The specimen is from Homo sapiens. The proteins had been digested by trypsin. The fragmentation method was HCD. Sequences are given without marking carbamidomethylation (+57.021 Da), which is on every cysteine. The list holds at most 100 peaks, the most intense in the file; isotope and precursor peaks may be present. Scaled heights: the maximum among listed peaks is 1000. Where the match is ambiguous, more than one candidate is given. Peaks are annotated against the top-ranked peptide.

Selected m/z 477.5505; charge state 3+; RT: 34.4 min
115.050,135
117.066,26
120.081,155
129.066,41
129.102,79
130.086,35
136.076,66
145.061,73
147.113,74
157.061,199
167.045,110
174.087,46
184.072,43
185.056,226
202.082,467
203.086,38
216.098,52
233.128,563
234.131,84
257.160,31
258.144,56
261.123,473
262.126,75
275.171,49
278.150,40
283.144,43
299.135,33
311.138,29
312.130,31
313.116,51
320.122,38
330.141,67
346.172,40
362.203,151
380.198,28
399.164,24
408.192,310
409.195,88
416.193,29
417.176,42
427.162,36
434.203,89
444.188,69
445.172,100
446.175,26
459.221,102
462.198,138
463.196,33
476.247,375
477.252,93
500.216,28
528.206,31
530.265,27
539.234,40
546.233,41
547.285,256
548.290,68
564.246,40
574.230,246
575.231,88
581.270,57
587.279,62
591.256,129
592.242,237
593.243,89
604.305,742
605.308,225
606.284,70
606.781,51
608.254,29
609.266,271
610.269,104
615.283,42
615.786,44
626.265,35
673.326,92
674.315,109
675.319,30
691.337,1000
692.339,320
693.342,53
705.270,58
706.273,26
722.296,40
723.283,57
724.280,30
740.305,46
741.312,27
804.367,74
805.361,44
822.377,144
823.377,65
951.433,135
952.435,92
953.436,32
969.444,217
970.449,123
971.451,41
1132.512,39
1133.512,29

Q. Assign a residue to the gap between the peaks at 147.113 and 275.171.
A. The gap is 128.058, which matches glutamine (Q), residue mass 128.059.

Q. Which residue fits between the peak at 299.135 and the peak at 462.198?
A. Between the peaks lies a gap of 163.063, matching tyrosine (Y), for which the residue mass is 163.063.

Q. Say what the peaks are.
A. int(SG-CO) (117.066) | immonium F (120.081) | int(GA) (129.066) | y1-H2O (129.102) | y1-NH3 (130.086) | immonium Y (136.076) | int(SG) (145.061) | y1 (147.113) | a2 (174.087) | b2-H2O (184.072) | b2-NH3 (185.056) | b2 (202.082) | b2 13C (203.086) | int(SQ) (216.098) | int(PY-CO) (233.128) | int(PY-CO) 13C (234.131) | y2-H2O (257.160) | y2-NH3 (258.144) | int(PY) (261.123) | int(PY) 13C (262.126) | y2 (275.171) | int(YF-CO) (283.144) | b3 (299.135) | int(YF) (311.138) | int(NSQ-H2O) (312.130) | int(NSQ) (330.141) | y7²⁺ (346.172) | y3 (362.203) | int(PYF) (408.192) | int(PYF) 13C (409.195) | a4 (434.203) | b4-H2O (444.188) | b4-NH3 (445.172) | b4-NH3 13C (446.175) | y4-NH3 (459.221) | b4 (462.198) | int(PYFM) (539.234) | y5 (547.285) | y5 13C (548.290) | a5 (581.270) | y6-NH3 (587.279) | b5-H2O (591.256) | b5-NH3 (592.242) | b5-NH3 13C (593.243) | y6 (604.305) | y6 13C (605.308) | y11-H2O²⁺ (606.284) | y11-H2O²⁺ 13C (606.781) | b5 (609.266) | b5 13C (610.269) | y11²⁺ (615.283) | y11²⁺ 13C (615.786) | int(PYFMS) (626.265) | y7-H2O (673.326) | y7-NH3 (674.315) | y7-NH3 13C (675.319) | y7 (691.337) | y7 13C (692.339) | y7 13C2 (693.342) | b6-H2O (722.296) | b6-NH3 (723.283) | b6-NH3 13C (724.280) | b6 (740.305) | b6 13C (741.312) | y8-H2O (804.367) | y8 (822.377) | y8 13C (823.377) | y9-H2O (951.433) | y9-H2O 13C (952.435) | y9-H2O 13C2 (953.436) | y9 (969.444) | y9 13C (970.449) | y9 13C2 (971.451) | y10 (1132.512) | y10 13C (1133.512)

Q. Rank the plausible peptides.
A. SNPYFMSGANSQK - almost certain

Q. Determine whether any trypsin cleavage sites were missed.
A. No, none.